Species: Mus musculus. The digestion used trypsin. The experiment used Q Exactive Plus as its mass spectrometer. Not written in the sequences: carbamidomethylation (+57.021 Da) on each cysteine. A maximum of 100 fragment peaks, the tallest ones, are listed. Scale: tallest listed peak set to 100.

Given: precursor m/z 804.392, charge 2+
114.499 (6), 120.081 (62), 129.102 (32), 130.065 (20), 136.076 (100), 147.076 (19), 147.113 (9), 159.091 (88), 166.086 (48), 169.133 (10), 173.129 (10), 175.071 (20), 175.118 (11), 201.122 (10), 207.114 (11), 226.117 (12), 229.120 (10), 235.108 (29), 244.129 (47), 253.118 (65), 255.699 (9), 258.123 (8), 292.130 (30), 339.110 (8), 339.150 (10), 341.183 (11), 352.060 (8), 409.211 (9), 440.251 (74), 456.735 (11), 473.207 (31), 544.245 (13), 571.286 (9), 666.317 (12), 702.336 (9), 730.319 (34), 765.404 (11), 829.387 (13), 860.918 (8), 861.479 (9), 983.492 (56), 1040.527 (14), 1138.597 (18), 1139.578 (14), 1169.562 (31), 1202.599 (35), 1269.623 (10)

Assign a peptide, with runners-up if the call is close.
KDPVPDLM[Oxidation]AWVSSF
Estimated confidence: high, 98%
Also possible: none in contention

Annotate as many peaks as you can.
159.091: immonium W, 440.251: b4, 253.118: y2, 120.081: immonium F, 983.492: b9, 166.086: y1, 244.129: b2, 730.319: int PDLM[Oxidation]AW, 1169.562: b10, 473.207: int PDLM[Oxidation], 235.108: y2-18, 175.071: int SS, 147.076: int SS-28, 544.245: int PDLM[Oxidation]A, 226.117: b2-18, 341.183: b3, 456.735: b8^2+, 765.404: b7, 229.120: int DL, 201.122: int DL-28, 409.211: int DPVP, 258.123: int AW

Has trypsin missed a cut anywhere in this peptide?
Missed cleavage count: 1; located after K1.

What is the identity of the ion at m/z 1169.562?
At m/z 1169.562: b10, corresponding to the first 10 residues (KDPVPDLMAW), charge 1+.

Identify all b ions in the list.
b2, b3, b4, b7, b8, b9 and b10.